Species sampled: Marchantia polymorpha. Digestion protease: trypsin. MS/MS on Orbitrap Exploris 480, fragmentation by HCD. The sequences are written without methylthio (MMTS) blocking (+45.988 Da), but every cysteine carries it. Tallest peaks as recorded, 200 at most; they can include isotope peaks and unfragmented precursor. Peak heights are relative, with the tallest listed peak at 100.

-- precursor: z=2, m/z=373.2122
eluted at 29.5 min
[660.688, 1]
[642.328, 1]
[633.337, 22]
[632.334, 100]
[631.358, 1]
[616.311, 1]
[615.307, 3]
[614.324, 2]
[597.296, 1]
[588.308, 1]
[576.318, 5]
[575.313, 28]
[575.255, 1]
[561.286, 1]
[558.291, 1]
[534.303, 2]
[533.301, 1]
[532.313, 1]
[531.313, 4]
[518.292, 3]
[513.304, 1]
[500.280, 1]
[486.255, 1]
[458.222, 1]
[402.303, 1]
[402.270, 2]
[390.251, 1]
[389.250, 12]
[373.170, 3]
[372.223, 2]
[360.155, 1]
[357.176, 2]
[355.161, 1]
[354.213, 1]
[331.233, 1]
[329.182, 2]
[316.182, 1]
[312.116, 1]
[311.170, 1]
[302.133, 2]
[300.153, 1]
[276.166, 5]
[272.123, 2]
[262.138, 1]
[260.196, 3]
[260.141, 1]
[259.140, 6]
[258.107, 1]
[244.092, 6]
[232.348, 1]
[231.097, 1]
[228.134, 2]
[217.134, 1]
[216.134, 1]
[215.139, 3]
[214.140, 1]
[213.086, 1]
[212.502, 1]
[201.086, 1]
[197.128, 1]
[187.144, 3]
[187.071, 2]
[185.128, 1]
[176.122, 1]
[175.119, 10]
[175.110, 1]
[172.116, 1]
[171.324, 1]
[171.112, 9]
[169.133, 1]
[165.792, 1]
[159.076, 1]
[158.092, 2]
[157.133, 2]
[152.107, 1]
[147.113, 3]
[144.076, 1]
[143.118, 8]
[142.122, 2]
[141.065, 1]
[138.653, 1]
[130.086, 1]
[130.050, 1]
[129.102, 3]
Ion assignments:
| m/z | ion |
|---|---|
| 175.12 | y1+ +R |
| 276.17 | y2+ +T |
| 389.25 | y3+ +I |
| 518.29 | y4+ +E |
| 575.31 | y5+ +G |
| 632.33 | y6+ +G |
| 171.11 | b2+ +LG |
| 228.13 | b3+ +G |
| 357.18 | b4+ +E |
| 158.09 | y1-NH3+ |
| 259.14 | y2-NH3+ |
| 500.28 | y4-H2O+ |
| 558.29 | y5-NH3+ |
| 614.32 | y6-H2O+ |
| 615.31 | y6-NH3+ |
| 143.12 | a2+ |
| 329.18 | a4+ |
| 159.08 | internal GE-CO |
| 187.07 | internal GE |
| 187.14 | internal IT-CO |
| 197.13 | internal IT-H2O |
| 215.14 | internal IT |
| 244.09 | internal GGE |
| 300.15 | internal GEI |
| 172.12 | b2+ M+1 |
| 176.12 | y1+ M+1 |
| 260.14 | y2-NH3+ M+1 |
| 390.25 | y3+ M+1 |
| 576.32 | y5+ M+1 |
| 616.31 | y6-NH3+ M+1 |
| 633.34 | y6+ M+1 |
Top candidate: LGGEITR
Assignment confidence: 99%
PTMs: none
Backbone bonds with an ion: 6 of 6
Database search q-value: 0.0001
Measured neutral mass: 744.410 Da
Residues the ladder does not order: none